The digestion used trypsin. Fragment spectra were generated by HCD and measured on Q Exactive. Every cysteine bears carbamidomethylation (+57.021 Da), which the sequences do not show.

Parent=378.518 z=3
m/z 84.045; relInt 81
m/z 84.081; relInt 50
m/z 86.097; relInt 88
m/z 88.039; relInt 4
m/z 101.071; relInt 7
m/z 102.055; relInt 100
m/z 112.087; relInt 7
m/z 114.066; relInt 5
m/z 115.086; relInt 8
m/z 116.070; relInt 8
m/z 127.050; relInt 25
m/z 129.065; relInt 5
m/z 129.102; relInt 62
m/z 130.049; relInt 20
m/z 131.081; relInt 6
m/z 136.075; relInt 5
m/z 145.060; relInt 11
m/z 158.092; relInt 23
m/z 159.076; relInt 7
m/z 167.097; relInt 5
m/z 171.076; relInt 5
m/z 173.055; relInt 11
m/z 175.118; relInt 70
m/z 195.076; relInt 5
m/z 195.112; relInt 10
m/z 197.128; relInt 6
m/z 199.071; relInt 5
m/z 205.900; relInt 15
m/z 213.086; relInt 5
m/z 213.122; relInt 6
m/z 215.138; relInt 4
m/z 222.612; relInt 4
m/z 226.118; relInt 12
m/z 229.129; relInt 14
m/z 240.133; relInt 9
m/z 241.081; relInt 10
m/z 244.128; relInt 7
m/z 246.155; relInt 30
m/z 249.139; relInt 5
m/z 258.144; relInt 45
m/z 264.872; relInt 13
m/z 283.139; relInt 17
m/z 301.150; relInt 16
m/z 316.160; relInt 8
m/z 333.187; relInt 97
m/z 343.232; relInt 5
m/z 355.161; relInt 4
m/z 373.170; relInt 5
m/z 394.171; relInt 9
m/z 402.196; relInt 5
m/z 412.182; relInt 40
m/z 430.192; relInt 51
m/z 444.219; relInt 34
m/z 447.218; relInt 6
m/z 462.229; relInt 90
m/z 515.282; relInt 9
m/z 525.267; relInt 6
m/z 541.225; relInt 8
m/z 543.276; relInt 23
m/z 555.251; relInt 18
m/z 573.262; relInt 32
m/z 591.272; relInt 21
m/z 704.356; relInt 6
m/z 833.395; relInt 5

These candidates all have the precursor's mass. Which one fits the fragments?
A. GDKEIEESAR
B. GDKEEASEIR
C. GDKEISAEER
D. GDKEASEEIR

Choose A, GDKEIEESAR. Count the b and y ions that match: 12 for A, 6 for B, 8 for C and 6 for D.

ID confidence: confident, 99%
Peak identities: imm(E) = 102.055, y3 = 333.187, y4 = 462.229, imm(L/I) = 86.097, imm(E-H2O) = 84.045, y1 = 175.118, b4 = 430.192, imm(K-NH3) = 84.081, KE internal = 258.144, b4-H2O = 412.182, y4-H2O = 444.219, y5-H2O = 573.262, y2 = 246.155, b5 = 543.276, y1-NH3 = 158.092, y5 = 591.272, b3-H2O = 283.139, b3 = 301.150, y2-NH3 = 229.129, a2 = 145.060, b2 = 173.055, KE-H2O internal = 240.133, a5 = 515.282, y3-NH3 = 316.160, SA internal = 159.076, imm(R-NH3) = 112.087, DK internal = 244.128, b5-H2O = 525.267, SA-CO internal = 131.081, y6 = 704.356, y3^2 = 167.097, DKE internal = 373.170, y7 = 833.395, a4 = 402.196, imm(D) = 88.039, DKE-H2O internal = 355.161, y4-H2O^2 = 222.612